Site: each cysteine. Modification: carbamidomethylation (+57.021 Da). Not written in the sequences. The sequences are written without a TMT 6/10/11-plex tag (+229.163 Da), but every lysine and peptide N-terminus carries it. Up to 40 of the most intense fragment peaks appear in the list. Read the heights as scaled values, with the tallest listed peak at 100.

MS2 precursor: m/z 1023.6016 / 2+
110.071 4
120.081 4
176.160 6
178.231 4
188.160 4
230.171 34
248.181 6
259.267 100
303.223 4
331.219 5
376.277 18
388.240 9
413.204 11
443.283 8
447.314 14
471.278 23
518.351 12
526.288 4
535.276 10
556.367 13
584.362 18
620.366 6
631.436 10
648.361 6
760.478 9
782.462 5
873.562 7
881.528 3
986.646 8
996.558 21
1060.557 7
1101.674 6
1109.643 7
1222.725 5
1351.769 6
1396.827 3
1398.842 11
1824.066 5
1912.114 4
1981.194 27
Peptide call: TGM(ox)LPTVDIIELAAK
Match confidence: very strong, 99%
Modified residues: oxidation on M3
Molecular formula: C86[13C]8H162N18[15N]2O27S
Calculated monoisotopic mass: 2045.1848 Da
Precursor error: +1.9 ppm
Explained intensity: 60%
Cleavages seen: 12 of 14
Observed mass: 2045.189 Da
Residues whose order the peaks leave open: P5-V7
Assigned peaks:
| m/z | ion |
|---|---|
| 376.277 | y1 |
| 447.314 | y2 |
| 518.351 | y3 |
| 631.436 | y4 |
| 760.478 | y5 |
| 873.562 | y6 |
| 986.646 | y7 |
| 1101.674 | y8 |
| 1398.842 | y11 |
| 331.219 | b1 |
| 388.240 | b2 |
| 535.276 | b3 |
| 648.361 | b4 |
| 1060.557 | b8 |
| 471.278 | b3-CH4SO |
| 584.362 | b4-CH4SO |
| 782.462 | b6-CH4SO |
| 881.528 | b7-CH4SO |
| 996.558 | b8-CH4SO |
| 1109.643 | b9-CH4SO |
| 1222.725 | b10-CH4SO |
| 1351.769 | b11-CH4SO |
| 303.223 | a1 |
| 620.366 | a4 |
| 413.204 | int PTVD |
| 526.288 | int PTVDI |
| 230.171 | whole tag |

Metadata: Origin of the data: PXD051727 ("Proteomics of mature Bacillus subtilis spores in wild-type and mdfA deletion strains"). Source organism: Bacillus subtilis PY79. The sample: strain: PY79; material: mature spores; extract: high pH reversed-phase peptide fraction; fraction: 5. The proteins underwent trypsin digestion. Acquired on Orbitrap Fusion.